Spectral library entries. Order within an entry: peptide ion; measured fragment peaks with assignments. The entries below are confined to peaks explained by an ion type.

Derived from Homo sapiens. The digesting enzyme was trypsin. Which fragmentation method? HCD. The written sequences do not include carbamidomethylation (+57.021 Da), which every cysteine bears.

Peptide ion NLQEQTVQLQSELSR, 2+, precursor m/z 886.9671
```
175.12;18.58% = y1
183.11;6.01% = internal TV-H2O
200.14;41.11% = a2
201.12;6.62% = internal TV
228.14;23.97% = b2
240.10;6.96% = internal QE-H2O
242.15;5.81% = internal LQ
258.11;15.58% = internal QE
262.15;6.26% = y2
339.17;10.01% = b3-NH3
356.20;38.31% = b3
375.24;11.52% = y3
485.24;9.13% = b4
504.28;8.11% = y4
591.32;37.58% = y5
696.34;9.55% = b6-H2O
702.35;6.71% = y6-NH3
719.37;40.92% = y6
764.40;12.63% = y13-H2O^2
832.46;52.12% = y7
943.50;10.97% = y8-NH3
960.52;100.00% = y8
1059.59;49.39% = y9
1160.64;76.11% = y10
1270.69;9.87% = y11-H2O
1271.67;14.72% = y11-NH3
1288.69;57.24% = y11
1417.74;61.67% = y12
1528.77;10.50% = y13-NH3
1545.82;24.02% = y13
```
How sure: 99%